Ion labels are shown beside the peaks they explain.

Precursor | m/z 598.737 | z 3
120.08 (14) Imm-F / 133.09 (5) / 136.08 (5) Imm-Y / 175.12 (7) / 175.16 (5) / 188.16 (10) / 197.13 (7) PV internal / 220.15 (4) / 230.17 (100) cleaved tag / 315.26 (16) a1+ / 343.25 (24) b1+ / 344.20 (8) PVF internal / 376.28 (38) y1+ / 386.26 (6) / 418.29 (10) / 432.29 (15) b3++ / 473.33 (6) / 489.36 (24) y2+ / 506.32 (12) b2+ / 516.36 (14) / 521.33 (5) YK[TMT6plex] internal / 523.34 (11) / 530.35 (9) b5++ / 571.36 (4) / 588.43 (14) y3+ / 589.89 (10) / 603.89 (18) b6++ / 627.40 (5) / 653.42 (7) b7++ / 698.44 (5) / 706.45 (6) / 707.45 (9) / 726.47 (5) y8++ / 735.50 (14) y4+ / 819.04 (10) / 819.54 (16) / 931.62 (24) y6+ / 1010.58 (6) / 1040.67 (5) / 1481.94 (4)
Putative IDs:
1. [TMT6plex]-LYK[TMT6plex]PVFVLK[TMT6plex] [99%]
PTMs: a TMT 6/10/11-plex tag on the N-terminus, a TMT 6/10/11-plex tag on K3 and a TMT 6/10/11-plex tag on K9; Calculated mass: 1793.1787 Da; Backbone bonds with an ion: 7 of 8; Protein match: Titin (Ttn, A2ASS6); Residues: 1460-1468; Neutral mass: 1793.189 Da; Order not shown by the fragments: P4-V5

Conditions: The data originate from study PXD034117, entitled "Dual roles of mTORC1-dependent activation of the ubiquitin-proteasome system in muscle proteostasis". The origin of the sample is Mus musculus. The digesting enzyme was trypsin. Instrument of acquisition: Q Exactive HF.